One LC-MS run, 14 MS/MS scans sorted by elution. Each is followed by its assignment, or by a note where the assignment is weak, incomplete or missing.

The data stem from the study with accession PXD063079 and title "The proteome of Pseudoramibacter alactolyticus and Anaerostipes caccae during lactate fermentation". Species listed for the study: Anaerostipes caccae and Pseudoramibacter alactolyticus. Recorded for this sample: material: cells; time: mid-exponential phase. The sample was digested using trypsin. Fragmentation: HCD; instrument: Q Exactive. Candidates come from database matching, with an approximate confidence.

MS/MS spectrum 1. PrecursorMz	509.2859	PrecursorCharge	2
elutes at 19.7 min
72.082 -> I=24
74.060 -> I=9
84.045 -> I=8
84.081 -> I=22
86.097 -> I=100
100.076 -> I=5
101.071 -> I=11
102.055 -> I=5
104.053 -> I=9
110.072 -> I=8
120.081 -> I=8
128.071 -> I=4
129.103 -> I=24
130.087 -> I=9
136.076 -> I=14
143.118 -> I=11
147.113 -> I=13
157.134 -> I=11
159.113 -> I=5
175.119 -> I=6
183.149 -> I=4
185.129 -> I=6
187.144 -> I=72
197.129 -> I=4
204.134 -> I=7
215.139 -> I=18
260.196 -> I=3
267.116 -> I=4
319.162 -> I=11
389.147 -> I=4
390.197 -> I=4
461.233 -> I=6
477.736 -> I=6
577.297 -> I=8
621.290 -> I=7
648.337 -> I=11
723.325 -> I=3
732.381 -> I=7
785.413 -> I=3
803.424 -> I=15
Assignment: TLAGTLAAN[Deamidated]GK
Posterior probability: 99%
Other candidates: none
Modifications: deamidation on N9 | Mass error: +6.9 ppm | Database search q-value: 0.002 | Organism: Anaerostipes caccae
Peak identities: 74.06 is a1 | 84.08 is imm K-NH3 | 86.10 is imm L/I | 129.10 is y1-H2O | 130.09 is y1-NH3 | 147.11 is y1 | 157.13 is LA-CO internal | 185.13 is LA internal | 187.14 is a2 | 197.13 is b2-H2O | 204.13 is y2 | 215.14 is b2 | 319.16 is y3 | 390.20 is y4 | 461.23 is y5 | 732.38 is y8 | 785.41 is y9-H2O | 803.42 is y9

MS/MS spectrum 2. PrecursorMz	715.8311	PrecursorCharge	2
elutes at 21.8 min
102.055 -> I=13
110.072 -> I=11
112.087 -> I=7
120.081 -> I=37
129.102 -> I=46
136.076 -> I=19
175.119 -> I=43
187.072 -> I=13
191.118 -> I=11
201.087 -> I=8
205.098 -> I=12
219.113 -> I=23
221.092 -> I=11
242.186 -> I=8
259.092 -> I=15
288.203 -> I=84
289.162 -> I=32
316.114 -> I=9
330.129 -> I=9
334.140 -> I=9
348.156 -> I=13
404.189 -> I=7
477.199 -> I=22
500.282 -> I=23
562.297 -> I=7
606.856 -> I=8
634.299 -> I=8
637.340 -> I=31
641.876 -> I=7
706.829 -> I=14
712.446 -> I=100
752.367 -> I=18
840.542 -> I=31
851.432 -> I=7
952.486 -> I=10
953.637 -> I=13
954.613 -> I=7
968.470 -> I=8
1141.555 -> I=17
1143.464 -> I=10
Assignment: no confident match

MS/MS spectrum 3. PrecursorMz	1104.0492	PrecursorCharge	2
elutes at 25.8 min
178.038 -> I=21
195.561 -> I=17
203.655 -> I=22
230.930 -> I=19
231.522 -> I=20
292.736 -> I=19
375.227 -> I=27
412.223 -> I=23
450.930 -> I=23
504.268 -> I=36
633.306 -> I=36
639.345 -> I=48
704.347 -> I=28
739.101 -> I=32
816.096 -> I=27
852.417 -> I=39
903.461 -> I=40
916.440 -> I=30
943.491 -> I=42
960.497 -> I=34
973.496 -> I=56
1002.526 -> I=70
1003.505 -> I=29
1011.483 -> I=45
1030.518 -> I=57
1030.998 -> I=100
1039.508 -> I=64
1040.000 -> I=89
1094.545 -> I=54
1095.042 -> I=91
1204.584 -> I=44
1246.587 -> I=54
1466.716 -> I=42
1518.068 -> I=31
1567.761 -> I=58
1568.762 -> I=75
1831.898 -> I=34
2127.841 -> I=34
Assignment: KGPEGAVTYVEDQKAEEIDK isolated at M+1
Posterior probability: 99%
Other candidates: none
Modifications: none | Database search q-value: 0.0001 | Organism: Anaerostipes caccae
Peak identities: 375.23 is y3 | 412.22 is b4 | 504.27 is y4 | 633.31 is y5 | 639.35 is b7 | 704.35 is y6 | 903.46 is b9 | 916.44 is b17^2 | 943.49 is y8-NH3 | 960.50 is y8 | 1002.53 is b10 | 1031.00 is y19-NH3^2 | 1039.51 is y19^2 | 1094.55 is precursor-H2O^2 | 1095.04 is precursor-NH3^2 | 1204.58 is y10 | 1246.59 is b12 | 1466.72 is y12 | 1567.76 is y13 | 1568.76 is y13 isotope | 1831.90 is b17

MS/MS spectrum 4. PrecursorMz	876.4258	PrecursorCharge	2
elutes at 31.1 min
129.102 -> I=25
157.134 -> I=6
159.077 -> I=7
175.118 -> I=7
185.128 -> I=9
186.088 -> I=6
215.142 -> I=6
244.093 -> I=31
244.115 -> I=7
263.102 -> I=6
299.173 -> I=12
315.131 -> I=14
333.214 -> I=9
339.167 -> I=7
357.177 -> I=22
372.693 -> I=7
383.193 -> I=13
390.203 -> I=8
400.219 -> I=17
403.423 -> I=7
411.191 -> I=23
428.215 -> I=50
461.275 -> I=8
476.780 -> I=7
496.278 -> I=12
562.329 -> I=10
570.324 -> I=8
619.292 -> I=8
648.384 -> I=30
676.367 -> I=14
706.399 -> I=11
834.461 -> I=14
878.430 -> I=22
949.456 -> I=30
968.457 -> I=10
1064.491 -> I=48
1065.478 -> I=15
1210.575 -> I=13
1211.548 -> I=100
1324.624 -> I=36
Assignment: LANEIFDASN[Deamidated]NTGASVK
Posterior probability: 95%
Other candidates: none
Modifications: deamidation on N10 | Mass error: -0.2 ppm | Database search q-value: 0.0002 | Organism: Anaerostipes caccae
Peak identities: 129.10 is y1-H2O | 157.13 is a2 | 159.08 is AS internal | 185.13 is b2 | 186.09 is AN internal | 244.09 is NE internal | 263.10 is FD internal | 299.17 is b3 | 315.13 is ANE internal | 333.21 is y3 | 339.17 is NEI-H2O internal | 357.18 is NEI internal | 390.20 is EIF internal | 400.22 is a4 | 411.19 is b4-NH3 | 428.22 is b4 | 461.28 is y5 | 562.33 is y6 | 676.37 is y7 | 878.43 is y9 | 949.46 is y10 | 1064.49 is y11 | 1211.55 is y12 | 1324.62 is y13

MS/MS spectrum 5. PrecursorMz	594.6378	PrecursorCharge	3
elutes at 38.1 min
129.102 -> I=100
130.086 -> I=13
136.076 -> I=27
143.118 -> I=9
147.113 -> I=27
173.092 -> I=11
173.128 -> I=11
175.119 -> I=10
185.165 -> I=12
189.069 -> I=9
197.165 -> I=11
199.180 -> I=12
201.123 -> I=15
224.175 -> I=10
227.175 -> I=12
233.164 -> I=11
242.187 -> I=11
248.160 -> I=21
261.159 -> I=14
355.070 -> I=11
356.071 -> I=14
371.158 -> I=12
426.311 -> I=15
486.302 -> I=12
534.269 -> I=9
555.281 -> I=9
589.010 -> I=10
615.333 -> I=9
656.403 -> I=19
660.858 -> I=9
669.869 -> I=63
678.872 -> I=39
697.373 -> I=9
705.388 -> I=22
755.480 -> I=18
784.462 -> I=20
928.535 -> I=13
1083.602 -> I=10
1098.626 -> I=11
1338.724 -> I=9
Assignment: MGSIYMEDVVGIKNPK isolated at M+1
Posterior probability: 90%
Other candidates: none
Modifications: none | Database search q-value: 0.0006 | Organism: Anaerostipes caccae
Peak identities: 129.10 is y1-H2O | 130.09 is y1-NH3 | 136.08 is imm Y | 147.11 is y1 | 189.07 is b2 | 486.30 is y4 | 615.33 is y11^2 | 656.40 is y6 | 755.48 is y7 | 1098.63 is y10

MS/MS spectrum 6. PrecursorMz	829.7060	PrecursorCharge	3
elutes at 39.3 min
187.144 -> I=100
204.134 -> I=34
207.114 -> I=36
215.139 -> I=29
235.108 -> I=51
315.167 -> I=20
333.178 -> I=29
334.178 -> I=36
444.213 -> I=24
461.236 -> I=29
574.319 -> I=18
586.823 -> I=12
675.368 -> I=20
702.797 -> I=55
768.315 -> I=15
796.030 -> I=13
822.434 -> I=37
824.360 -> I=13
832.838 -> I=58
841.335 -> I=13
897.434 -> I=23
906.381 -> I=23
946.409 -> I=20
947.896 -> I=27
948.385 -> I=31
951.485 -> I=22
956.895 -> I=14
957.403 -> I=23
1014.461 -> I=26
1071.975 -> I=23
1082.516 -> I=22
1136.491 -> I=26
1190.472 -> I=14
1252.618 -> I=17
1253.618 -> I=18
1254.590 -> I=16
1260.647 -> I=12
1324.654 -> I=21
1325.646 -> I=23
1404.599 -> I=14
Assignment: TLEDHYRDMQDMEFTIQEGK isolated at M+1
Posterior probability: 99%
Other candidates: none
Modifications: none | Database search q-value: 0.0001 | Organism: Anaerostipes caccae
Peak identities: 187.14 is a2 | 204.13 is y2 | 215.14 is b2 | 315.17 is y3-H2O | 333.18 is y3 | 444.21 is y4-NH3 | 461.24 is y4 | 574.32 is y5 | 675.37 is y6 | 702.80 is b11^2 | 768.32 is b12^2 | 822.43 is y7 | 832.84 is b13^2 | 897.43 is b7-H2O | 906.38 is b14^2 | 947.90 is b15-H2O^2 | 948.39 is b15-NH3^2 | 951.49 is y8 | 956.90 is b15^2 | 957.40 is b15^2 isotope | 1014.46 is y16^2 | 1071.98 is y17^2 | 1082.52 is y9 | 1136.49 is y18^2 | 1404.60 is b11

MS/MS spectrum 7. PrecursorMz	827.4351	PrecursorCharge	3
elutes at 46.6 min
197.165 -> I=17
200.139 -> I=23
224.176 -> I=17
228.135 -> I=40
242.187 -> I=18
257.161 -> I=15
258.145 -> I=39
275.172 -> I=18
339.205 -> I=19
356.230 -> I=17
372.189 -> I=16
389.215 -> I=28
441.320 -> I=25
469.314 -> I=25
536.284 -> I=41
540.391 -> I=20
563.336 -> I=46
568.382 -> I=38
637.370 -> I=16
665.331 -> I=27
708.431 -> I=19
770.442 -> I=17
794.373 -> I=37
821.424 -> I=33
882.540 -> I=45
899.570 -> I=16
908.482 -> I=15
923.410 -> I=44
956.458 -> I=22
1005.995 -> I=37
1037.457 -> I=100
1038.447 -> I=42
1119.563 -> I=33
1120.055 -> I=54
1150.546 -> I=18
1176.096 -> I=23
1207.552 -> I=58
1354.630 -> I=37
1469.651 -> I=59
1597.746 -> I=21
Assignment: KLNIVSNLKDFGINEEEFNQK isolated at M+1
Posterior probability: 99%
Other candidates: none
Modifications: none | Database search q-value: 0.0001 | Organism: Anaerostipes caccae
Peak identities: 200.14 is LN-CO internal | 224.18 is b2-H2O | 228.14 is LN internal | 242.19 is b2 | 257.16 is y2-H2O | 258.15 is y2-NH3 | 275.17 is y2 | 339.21 is b3-NH3 | 356.23 is b3 | 372.19 is y3-NH3 | 389.22 is y3 | 441.32 is a4 | 469.31 is b4 | 536.28 is y4 | 540.39 is a5 | 563.34 is b10^2 | 568.38 is b5 | 665.33 is y5 | 794.37 is y6 | 821.42 is precursor-NH3^3 | 882.54 is b8 | 923.41 is y7 | 956.46 is y16^2 | 1006.00 is y17^2 | 1037.46 is y8 | 1119.56 is y19^2 | 1120.06 is y19^2 isotope | 1150.55 is y9 | 1176.10 is y20^2 | 1207.55 is y10 | 1354.63 is y11 | 1469.65 is y12 | 1597.75 is y13

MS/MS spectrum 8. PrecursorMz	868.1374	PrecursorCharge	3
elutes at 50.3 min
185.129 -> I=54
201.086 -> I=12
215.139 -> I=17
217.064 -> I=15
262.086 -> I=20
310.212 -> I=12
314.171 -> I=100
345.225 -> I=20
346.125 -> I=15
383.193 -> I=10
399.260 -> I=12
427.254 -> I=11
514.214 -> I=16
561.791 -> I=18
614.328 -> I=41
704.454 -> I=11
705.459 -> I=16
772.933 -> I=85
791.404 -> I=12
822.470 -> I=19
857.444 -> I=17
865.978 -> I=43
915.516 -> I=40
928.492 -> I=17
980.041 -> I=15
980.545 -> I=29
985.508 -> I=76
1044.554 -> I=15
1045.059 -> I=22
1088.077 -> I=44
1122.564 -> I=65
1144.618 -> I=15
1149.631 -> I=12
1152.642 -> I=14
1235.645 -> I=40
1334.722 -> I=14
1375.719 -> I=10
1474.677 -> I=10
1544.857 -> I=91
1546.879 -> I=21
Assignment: LAEISEEVSVPLVLHGASGVPGDAVR isolated at M+1
Posterior probability: 99%
Other candidates: none
Modifications: none | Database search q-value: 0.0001 | Organism: Anaerostipes caccae
Peak identities: 185.13 is b2 | 201.09 is AE internal | 310.21 is VPL internal | 314.17 is b3 | 345.23 is y3 | 346.13 is SEE internal | 399.26 is a4 | 427.25 is b4 | 561.79 is y12^2 | 614.33 is y6 | 772.93 is y16^2 | 822.47 is y17^2 | 857.44 is y9 | 865.98 is y18^2 | 915.52 is y19^2 | 928.49 is y10 | 980.04 is y20^2 | 980.55 is y20^2 isotope | 985.51 is y11 | 1044.55 is y21^2 | 1045.06 is y21^2 isotope | 1088.08 is y22^2 | 1122.56 is y12 | 1144.62 is y23^2 | 1235.65 is y13 | 1334.72 is y14 | 1544.86 is y16

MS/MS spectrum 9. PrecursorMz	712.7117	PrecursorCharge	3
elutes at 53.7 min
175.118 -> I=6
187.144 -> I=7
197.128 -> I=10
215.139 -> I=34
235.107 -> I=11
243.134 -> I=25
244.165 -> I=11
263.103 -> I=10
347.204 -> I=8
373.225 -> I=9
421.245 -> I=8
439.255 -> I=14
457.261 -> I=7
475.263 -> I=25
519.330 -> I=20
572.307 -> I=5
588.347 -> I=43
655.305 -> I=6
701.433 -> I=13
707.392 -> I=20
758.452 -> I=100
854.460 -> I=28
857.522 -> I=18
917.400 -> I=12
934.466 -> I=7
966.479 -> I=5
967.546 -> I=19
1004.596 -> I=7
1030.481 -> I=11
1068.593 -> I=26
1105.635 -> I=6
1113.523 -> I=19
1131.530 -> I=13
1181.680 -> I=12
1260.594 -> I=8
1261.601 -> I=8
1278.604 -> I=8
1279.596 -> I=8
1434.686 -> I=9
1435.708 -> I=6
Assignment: FDTLTSHDITFVGIIQTAR isolated at M+1
Posterior probability: 99%
Other candidates: none
Modifications: none | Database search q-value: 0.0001 | Organism: Anaerostipes caccae
Peak identities: 175.12 is y1 | 187.14 is TL-CO internal | 197.13 is TL-H2O internal | 215.14 is TL internal | 235.11 is a2 | 263.10 is b2 | 347.20 is y3 | 475.26 is y4 | 588.35 is y5 | 701.43 is y6 | 758.45 is y7 | 857.52 is y8 | 917.40 is b8 | 1004.60 is y9 | 1030.48 is b9 | 1105.64 is y10 | 1113.52 is b10-H2O | 1131.53 is b10 | 1260.59 is b11-H2O | 1261.60 is b11-H2O isotope | 1278.60 is b11 | 1434.69 is b13

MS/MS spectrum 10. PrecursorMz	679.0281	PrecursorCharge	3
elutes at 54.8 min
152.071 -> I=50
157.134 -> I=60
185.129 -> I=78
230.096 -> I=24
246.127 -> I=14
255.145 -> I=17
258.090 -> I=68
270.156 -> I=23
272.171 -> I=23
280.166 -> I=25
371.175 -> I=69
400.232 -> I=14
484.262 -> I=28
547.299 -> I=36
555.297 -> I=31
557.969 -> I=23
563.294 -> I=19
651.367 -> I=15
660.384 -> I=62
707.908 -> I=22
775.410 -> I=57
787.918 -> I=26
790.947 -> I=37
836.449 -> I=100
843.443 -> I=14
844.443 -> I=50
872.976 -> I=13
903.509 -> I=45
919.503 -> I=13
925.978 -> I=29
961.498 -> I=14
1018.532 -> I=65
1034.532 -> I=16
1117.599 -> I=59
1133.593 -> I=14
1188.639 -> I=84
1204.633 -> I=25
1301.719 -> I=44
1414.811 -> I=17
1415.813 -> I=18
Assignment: IAYP[Oxidation]C[Carbamidomethyl]LLAVDKDIFQPR
Posterior probability: 70%
Other candidates: anything else (confidence 30%)
Peak identities: 157.13 is a2 | 185.13 is b2 | 255.15 is y2-NH3 | 272.17 is y2 | 400.23 is y3 | 547.30 is y4 | 651.37 is y11^2 | 660.38 is y5 | 707.91 is y12^2 | 775.41 is y6 | 787.92 is y13^2 | 844.44 is y14^2 | 903.51 is y7 | 925.98 is y15^2 | 961.50 is y16^2 | 1018.53 is y8 | 1117.60 is y9 | 1188.64 is y10 | 1301.72 is y11 | 1414.81 is y12 | 1415.81 is y12 isotope

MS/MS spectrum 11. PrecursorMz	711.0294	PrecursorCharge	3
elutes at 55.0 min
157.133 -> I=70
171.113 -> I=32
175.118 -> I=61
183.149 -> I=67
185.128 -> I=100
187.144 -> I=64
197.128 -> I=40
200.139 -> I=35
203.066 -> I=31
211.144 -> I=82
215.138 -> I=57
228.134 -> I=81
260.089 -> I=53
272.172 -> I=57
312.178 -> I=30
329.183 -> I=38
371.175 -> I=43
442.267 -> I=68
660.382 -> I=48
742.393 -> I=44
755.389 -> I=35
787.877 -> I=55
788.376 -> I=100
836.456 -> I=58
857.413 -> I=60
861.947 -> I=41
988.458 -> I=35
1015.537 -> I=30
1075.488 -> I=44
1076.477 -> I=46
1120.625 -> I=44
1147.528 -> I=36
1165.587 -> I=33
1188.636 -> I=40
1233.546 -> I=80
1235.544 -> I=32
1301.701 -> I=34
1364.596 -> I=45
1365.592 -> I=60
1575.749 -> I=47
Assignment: ITLNIPLMSASMDTVTEHR isolated at M+2
Posterior probability: 90%
Other candidates: ITLN[Deamidated]IPLMSASMDTVTEHR isolated at M+1 (confidence 5%)
A deamidated peptide is hard to tell from a heavier isotope of the unmodified one.
Modifications: none | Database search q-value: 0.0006 | Organism: Anaerostipes caccae
Peak identities for the leading candidate: 175.12 is y1 | 187.14 is a2 | 197.13 is b2-H2O | 215.14 is b2 | 312.18 is y2 | 329.18 is TLN internal | 442.27 is b4 | 742.39 is y6 | 787.88 is y14^2 | 788.38 is y14^2 isotope | 857.41 is y7 | 988.46 is y8 | 1075.49 is y9 | 1233.55 is y11 | 1364.60 is y12 | 1365.59 is y12 isotope

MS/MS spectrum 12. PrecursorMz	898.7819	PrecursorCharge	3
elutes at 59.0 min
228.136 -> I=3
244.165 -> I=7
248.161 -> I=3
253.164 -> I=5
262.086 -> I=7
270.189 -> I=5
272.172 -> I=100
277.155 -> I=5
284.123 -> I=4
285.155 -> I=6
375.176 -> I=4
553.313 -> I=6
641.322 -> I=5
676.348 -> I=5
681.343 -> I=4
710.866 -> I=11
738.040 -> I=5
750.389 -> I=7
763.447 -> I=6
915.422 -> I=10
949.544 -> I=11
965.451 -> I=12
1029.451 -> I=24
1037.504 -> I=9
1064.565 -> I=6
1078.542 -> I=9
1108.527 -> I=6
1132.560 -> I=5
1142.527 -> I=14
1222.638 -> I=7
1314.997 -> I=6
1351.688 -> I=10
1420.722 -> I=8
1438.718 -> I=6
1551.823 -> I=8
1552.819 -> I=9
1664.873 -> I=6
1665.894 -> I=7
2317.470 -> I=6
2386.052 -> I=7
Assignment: IRPGEPLSVDSAESLINSM[Oxidation]FFDPR isolated at M+1
Posterior probability: 99%
Other candidates: none
Modifications: oxidation on M19 | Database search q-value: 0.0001 | Organism: Anaerostipes caccae
Peak identities: 228.14 is IN internal | 253.16 is b2-NH3 | 270.19 is b2 | 272.17 is y2 | 277.16 is b5^2 | 284.12 is PGE internal | 553.31 is b5 | 676.35 is b13^2 | 681.34 is y5 | 710.87 is b14-H2O^2 | 763.45 is b7 | 949.54 is b9 | 965.45 is y8-CH4SO | 1029.45 is y8 | 1064.57 is b10 | 1142.53 is y9 | 1222.64 is b12 | 1351.69 is b13 | 1420.72 is b14-H2O | 1438.72 is b14 | 1551.82 is b15 | 1552.82 is b15 isotope | 1664.87 is b16

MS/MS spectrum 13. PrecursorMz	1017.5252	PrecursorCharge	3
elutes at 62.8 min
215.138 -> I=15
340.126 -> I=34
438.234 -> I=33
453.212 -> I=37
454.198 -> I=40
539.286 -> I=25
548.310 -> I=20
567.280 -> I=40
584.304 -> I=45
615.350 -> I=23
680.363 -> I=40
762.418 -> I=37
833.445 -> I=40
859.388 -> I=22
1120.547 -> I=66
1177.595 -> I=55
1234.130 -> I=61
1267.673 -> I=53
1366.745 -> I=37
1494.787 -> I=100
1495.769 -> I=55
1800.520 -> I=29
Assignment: EGGNILILGGC[Carbamidomethyl]GPM[Oxidation]GLGAVSYALAFENKPK isolated at M+1
Posterior probability: 80%
Other candidates: EGGNILILGGC[Carbamidomethyl]GP[Oxidation]MGLGAVSYALAFENKPK isolated at M+1 (confidence 10%)
The fragments leave the site open.
Organism: Anaerostipes caccae
Peak identities for the leading candidate: 340.13 is b4-H2O | 453.21 is b5-H2O | 454.20 is b5-NH3 | 567.28 is b6-NH3 | 584.30 is b6 | 615.35 is y5 | 680.36 is b7-NH3 | 762.42 is y6 | 833.45 is y7 | 1120.55 is y22^2 | 1267.67 is y11 | 1366.75 is y12 | 1494.79 is y14

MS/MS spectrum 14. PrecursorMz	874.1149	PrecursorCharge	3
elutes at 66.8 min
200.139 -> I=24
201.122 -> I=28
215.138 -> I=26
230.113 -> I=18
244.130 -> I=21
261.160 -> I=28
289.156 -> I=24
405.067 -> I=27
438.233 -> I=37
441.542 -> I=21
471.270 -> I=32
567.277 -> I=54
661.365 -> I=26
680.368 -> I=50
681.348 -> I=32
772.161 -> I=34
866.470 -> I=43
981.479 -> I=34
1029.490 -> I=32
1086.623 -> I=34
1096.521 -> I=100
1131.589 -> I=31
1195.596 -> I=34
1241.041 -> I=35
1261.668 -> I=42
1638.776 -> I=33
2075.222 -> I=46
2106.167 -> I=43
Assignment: EGIYESLLKDIYVDDSVLEYQK isolated at M+1
Posterior probability: 90%
Other candidates: none
Modifications: none | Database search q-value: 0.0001 | Organism: Anaerostipes caccae
Peak identities: 438.23 is y3 | 567.28 is y4 | 680.37 is y5 | 866.47 is y7 | 981.48 is y8 | 1096.52 is y9 | 1195.60 is y10 | 1261.67 is b11